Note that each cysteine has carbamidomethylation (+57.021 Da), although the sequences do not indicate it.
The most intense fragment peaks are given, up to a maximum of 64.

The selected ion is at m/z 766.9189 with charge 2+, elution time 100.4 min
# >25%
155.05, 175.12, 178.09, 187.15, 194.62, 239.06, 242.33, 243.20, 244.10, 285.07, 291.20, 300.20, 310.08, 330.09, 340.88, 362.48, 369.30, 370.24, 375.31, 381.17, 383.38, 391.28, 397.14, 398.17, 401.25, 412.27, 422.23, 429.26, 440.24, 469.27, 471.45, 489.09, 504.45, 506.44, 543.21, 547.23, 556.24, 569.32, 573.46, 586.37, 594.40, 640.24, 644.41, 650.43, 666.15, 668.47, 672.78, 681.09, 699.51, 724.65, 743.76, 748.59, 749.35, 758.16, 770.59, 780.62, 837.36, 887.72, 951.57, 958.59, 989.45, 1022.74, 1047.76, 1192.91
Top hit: AGLVGLAGMIGSAM(+15.99)LR [firm, 98%]
Molecular formula: C65H117N19O19S2; Monoisotopic mass: 1531.8215 Da; Precursor mass error: +1.2 ppm; Backbone bonds with an ion: 9 of 15; From protein: EF-hand domain-containing protein (DR_2240, Q9RS87); Precursor neutral mass: 1531.823 Da; Residues the ladder does not order: A1-L3, G8-M9, G11-S12, A13-L15
Peak labels: 175.12 y1; 242.33 b3; 398.17 b5; 506.44 y4; 650.43 y6; 758.16 precursor-18^2; 770.59 b9; 951.57 y9; 1022.74 y10; 1192.91 y12

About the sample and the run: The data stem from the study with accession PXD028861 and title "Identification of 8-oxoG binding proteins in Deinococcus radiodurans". In terms of species, the sample is from Deinococcus radiodurans R1 = ATCC 13939 = DSM 20539. Sample conditions: strain: R1 (ATCC 13939); material: whole-cell lysate; genotype: wild type; treatment: 8-oxoG-modified RNA bait; medium: TGY; time: harvested at OD600 0.8; extract: RNA affinity pull-down eluate. Protein digestion was performed with trypsin. Fragmentation technique: HCD. MS2 resolution: low (0.5 m/z tolerance).